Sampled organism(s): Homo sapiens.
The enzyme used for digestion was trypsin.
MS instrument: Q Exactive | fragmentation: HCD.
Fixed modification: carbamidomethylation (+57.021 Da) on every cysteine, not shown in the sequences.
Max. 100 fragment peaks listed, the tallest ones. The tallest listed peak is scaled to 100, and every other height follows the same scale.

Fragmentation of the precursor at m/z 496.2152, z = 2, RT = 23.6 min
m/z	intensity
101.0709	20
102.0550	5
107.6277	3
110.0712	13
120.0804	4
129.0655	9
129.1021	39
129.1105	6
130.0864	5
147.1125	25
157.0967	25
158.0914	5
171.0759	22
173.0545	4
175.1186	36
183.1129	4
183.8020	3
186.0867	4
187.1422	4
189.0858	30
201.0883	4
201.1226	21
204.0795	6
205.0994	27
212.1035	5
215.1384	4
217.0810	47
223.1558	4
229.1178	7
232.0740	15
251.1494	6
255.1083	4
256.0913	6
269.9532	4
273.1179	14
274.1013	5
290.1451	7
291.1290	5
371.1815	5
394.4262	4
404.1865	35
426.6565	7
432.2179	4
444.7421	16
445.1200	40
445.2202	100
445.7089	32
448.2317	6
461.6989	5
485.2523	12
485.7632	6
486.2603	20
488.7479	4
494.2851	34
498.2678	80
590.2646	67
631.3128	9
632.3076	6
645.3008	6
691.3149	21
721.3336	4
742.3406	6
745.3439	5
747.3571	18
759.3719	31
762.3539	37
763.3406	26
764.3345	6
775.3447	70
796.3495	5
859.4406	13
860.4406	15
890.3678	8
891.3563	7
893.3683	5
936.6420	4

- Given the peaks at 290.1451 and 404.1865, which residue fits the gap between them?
  Between the peaks lies a gap of 114.0414, matching asparagine (N), for which the residue mass is 114.0429.

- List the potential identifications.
  TDGQWNDR
Match confidence: 99%
Competing matches: -

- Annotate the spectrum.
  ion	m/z
immonium Q	101.0709
y1-NH3	158.0914
y1	175.1186
a2	189.0858
b2	217.0810
b3-H2O	256.0913
y2-NH3	273.1179
b3	274.1013
y2	290.1451
y3	404.1865
y4	590.2646
y6	775.3447
y7	890.3678